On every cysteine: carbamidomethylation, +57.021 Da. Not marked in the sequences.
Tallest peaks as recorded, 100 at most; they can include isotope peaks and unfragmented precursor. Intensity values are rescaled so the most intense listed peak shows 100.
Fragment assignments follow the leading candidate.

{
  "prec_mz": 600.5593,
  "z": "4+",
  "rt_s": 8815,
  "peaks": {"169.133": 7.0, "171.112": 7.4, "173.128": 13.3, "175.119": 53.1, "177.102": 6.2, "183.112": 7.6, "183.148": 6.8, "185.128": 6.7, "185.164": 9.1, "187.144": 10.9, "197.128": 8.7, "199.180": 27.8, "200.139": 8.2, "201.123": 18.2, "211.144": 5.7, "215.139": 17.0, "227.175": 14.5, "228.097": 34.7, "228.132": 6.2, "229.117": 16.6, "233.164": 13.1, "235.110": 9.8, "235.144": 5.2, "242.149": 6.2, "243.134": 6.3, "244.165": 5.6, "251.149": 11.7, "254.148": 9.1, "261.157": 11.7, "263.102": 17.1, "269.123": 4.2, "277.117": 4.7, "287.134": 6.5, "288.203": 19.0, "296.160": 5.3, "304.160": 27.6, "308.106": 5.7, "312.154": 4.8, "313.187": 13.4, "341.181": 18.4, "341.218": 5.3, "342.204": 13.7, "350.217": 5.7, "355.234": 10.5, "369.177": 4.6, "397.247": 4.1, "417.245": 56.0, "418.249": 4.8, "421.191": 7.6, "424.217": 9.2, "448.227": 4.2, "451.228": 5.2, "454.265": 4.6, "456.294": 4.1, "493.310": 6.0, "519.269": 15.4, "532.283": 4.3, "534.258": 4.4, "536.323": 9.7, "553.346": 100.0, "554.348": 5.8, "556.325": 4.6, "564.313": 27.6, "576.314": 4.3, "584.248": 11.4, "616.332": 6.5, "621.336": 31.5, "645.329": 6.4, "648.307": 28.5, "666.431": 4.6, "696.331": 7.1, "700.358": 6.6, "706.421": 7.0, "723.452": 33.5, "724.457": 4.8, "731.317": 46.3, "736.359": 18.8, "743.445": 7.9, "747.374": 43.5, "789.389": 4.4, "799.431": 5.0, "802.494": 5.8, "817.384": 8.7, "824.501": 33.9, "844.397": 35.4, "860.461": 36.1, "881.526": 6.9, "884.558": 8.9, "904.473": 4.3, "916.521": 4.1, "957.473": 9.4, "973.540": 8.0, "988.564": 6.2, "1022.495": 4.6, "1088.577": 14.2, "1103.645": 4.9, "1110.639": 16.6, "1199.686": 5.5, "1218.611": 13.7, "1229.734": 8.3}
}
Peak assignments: 175.119 is y1+ | 304.160 is y2+ | 417.245 is y3+ | 564.313 is y4+ | 621.336 is y5+ | 736.359 is y6+ | 227.175 is b2+ | 355.234 is b3+ | 706.421 is b6+ | 1110.639 is b10+ | 287.134 is y2-NH3+ | 199.180 is a2+ | 418.249 is y3+ 13C
Match: LLQLHTIPHGFFGSDDGFIER
Confidence: confident, 99%
Formula: C111H163N29O31
Precursor error: +0.5 ppm
Share of listed intensity explained: 23%
Bonds covered: 10 of 20
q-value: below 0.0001
Protein match: Transforming growth factor-beta-induced protein ig-h3 (A0A3Q0KT37)
Species: Schistosoma mansoni
Order not shown by the fragments: L4-T6, I7-G10, F11-D15

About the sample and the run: Sample source (organism): Schistosoma mansoni. Sample conditions: material: male head; time: adult, 45 days after mouse infection; sex: male. Enzymatic digestion was performed using trypsin.